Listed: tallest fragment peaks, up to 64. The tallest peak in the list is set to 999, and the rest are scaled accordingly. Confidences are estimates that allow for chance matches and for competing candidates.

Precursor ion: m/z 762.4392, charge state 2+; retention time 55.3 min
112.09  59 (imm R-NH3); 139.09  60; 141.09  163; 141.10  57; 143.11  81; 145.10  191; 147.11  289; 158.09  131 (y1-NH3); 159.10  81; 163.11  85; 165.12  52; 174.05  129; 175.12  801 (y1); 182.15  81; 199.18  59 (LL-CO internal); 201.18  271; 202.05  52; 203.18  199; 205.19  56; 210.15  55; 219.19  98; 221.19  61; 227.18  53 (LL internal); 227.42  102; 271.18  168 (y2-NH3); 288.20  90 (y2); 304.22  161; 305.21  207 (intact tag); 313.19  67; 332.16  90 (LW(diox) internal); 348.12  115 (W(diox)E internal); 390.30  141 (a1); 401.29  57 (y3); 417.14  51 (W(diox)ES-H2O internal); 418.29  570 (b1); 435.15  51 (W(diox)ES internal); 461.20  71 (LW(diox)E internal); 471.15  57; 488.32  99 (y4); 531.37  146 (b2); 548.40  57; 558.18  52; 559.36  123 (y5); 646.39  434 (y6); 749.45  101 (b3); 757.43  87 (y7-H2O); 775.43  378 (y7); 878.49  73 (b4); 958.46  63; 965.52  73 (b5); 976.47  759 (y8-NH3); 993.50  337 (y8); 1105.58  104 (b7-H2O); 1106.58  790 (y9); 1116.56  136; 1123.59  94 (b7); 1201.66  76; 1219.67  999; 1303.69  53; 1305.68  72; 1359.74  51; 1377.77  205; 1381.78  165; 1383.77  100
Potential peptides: {"(itraq8)-ILW(diox)ESASLLR": "strong, 90%"}
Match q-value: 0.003
Precursor neutral mass: 1522.864 Da
Order not shown by the fragments: none

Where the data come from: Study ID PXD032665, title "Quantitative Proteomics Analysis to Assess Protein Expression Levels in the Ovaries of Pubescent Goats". This sample is of Capra hircus origin. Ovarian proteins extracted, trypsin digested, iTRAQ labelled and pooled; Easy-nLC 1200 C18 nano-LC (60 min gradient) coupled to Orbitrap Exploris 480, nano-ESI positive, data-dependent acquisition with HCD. Proteolytic enzyme: trypsin.